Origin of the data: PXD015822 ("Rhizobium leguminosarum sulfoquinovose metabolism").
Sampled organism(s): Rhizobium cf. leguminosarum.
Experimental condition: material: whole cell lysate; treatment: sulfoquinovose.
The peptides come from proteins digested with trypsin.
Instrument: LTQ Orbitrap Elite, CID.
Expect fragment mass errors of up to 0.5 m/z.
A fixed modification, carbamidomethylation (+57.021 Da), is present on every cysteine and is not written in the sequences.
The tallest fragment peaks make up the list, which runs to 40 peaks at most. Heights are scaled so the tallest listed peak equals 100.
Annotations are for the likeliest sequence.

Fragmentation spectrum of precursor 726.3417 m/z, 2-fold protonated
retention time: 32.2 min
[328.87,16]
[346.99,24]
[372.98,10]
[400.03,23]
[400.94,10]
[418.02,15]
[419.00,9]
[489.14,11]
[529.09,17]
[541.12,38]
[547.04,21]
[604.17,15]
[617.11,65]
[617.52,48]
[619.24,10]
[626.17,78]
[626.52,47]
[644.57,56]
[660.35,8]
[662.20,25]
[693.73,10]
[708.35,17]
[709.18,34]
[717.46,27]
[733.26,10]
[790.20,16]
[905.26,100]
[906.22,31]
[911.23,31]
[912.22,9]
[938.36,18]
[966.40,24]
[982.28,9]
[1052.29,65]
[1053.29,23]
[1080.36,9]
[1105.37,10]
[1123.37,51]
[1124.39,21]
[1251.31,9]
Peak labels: 346.99 y3 +ATR; 418.02 y4 +A; 489.14 y5 +A; 604.17 y6 +D; 733.26 y7 +E; 790.20 y8 +G; 905.26 y9 +N(+0.98); 1052.29 y10 +F; 1123.37 y11 +A; 1251.31 y12 +Q; 626.17 y12++; 400.03 b4; 547.04 b5 +F; 662.20 b6 +N(+0.98); 1105.37 b11; 529.09 b5-H2O; 717.46 precursor-H2O++; 906.22 y9 13C; 1053.29 y10 13C; 1124.39 y11 13C
Call: TVQAFN(+0.98)GEDAAATR 99%
Modified residues: deamidation on N6; Theoretical neutral mass: 1450.6688 Da; Error: +0.0 ppm; Intensity explained: 55%; Backbone bonds with an ion: 10 of 13; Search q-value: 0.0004; Observed mass: 1450.669 Da; Order taken from the database: T1-V2, A12-R14